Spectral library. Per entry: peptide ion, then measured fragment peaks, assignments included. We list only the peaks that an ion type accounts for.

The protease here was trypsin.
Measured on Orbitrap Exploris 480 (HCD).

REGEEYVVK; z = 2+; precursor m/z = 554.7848
129.102	40	y1-H2O
130.086	39	y1-NH3
136.076	40	Imm-Y
147.113	71	y1
228.170	7	y2-H2O
229.154	4	y2-NH3
246.150	2	y4-NH3++
246.181	47	y2
263.138	2	int(YV)
301.132	3	b5++
315.179	2	a3
345.248	4	y3
382.664	3	b6++
432.196	3	b7++
472.217	5	b4
573.262	4	a5
584.236	2	b5-NH3
601.257	51	b5
736.327	9	a6
747.293	4	b6-NH3
764.320	93	b6
835.394	56	a7
846.360	6	b7-NH3
863.389	100	b7
934.462	36	a8
945.428	2	b8-NH3
962.457	37	b8
Est. probability: 0.98

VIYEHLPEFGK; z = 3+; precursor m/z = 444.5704
120.081	26	Imm-F
129.102	42	y1-H2O
130.086	20	y1-NH3
136.076	100	Imm-Y
147.113	41	y1
185.165	87	a2
186.125	7	y2-H2O
199.108	4	int(PE-CO)
204.134	24	y2
211.145	3	int(LP)
213.159	12	b2
223.155	11	int(HL-CO)
227.103	10	int(PE)
249.098	9	int(EH-H2O)
249.159	13	int(IY-CO)
251.150	17	int(HL)
265.118	16	int(YE-CO)
267.110	12	int(EH)
277.157	6	int(IY)
289.152	3	y5++
293.114	4	int(YE)
334.141	3	int(EFG)
351.203	32	y3
362.182	5	int(EHL-H2O)
374.172	8	int(PEF)
376.225	3	b3
380.193	7	int(EHL)
412.164	4	int(YEH-H2O)
414.225	38	y7++
430.172	36	int(YEH)
462.236	4	y4-H2O
469.740	6	y8-H2O++
478.747	7	y8++
480.246	7	y4
559.293	5	y5-H2O
560.276	19	y9++
577.298	87	y5
616.821	9	y10++
690.383	26	y6
827.444	13	y7
956.490	9	y8
Est. probability: 0.99

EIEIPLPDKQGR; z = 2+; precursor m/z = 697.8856
175.119	15	y1
215.139	29	a2
225.123	16	b2-H2O
232.141	4	y2
243.134	21	b2
326.172	5	int(LPD)
350.690	7	y6++
354.166	14	b3-H2O
372.177	31	b3
455.761	14	y8++
469.240	4	int(PDKQ)
488.299	12	y4
512.299	4	y9++
688.885	9	prec-H2O++
700.374	25	y6
813.463	5	y7
910.510	100	y8
1023.596	6	y9
1152.649	7	y10
Est. probability: 0.99

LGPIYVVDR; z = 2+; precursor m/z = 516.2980
127.087	10	int(GP-CO)
136.076	10	Imm-Y
143.118	4	a2
155.082	15	int(GP)
158.093	2	y1-NH3
171.113	4	b2
175.119	26	y1
183.149	53	int(PI-CO)
211.144	15	int(PI)
235.143	1	int(YV-CO)
240.171	5	a3
263.139	2	int(YV)
268.165	9	b3
273.120	3	y2-NH3
290.147	2	y2
372.188	2	y3-NH3
374.205	4	y6-NH3++
389.214	10	y3
431.245	16	y7++
459.758	1	y8++
488.282	26	y4
651.346	100	y5
764.430	28	y6
861.480	11	y7
918.505	20	y8
Est. probability: 0.99

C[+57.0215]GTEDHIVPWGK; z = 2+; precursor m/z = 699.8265
129.102	45	y1-H2O
130.086	14	y1-NH3
133.043	8	a1
147.113	22	y1
159.092	7	Imm-W
186.124	8	y2-H2O
190.064	3	a2
204.134	51	y2
218.060	7	b2
319.107	8	b3
350.217	4	y6++
390.214	19	y3
469.255	6	y4-H2O
487.266	100	y4
563.179	5	b5
586.338	14	y5
591.305	3	y10++
682.226	4	b6-H2O
690.817	13	prec-H2O++
785.324	18	a7
795.308	6	b7-H2O
813.318	38	b7
836.477	6	y7
894.373	10	b8-H2O
912.388	46	b8
951.499	5	y8
1080.564	4	y9
1195.533	6	b10
Est. probability: 0.99